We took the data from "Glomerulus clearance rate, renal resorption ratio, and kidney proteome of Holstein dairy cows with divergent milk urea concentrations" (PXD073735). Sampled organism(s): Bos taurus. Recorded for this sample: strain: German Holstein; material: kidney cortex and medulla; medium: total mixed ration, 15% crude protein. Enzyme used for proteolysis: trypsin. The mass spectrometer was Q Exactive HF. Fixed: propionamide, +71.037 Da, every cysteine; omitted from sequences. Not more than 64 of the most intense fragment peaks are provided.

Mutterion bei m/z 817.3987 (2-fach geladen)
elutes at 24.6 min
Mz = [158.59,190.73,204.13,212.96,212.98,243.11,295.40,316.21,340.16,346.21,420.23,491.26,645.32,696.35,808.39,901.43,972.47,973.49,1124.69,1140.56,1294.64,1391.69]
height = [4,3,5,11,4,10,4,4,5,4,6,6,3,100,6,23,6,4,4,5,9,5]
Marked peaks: 204.13 y(2), 346.21 y(4), 901.43 y(11), 972.47 y(12), 1140.56 y(14), 1294.64 y(16), 1391.69 y(17), 696.35 y(17)^2, 243.11 b(2), 340.16 b(3), 808.39 prec-H2O^2, 491.26 internal-PPGPAA
First choice: QNPPGPAAPAGGTGDAAGK
Match probability: 90%
Formula: C68H108N22O25 | Calculated monoisotopic mass: 1632.7856 Da | Error: -1.7 ppm | Explained intensity: 79% | Species: Bos taurus | Neutral mass: 1632.783 Da | Order not shown by the fragments: Q1-N2, P4-G5, P6-A7, P9-D15, G18-K19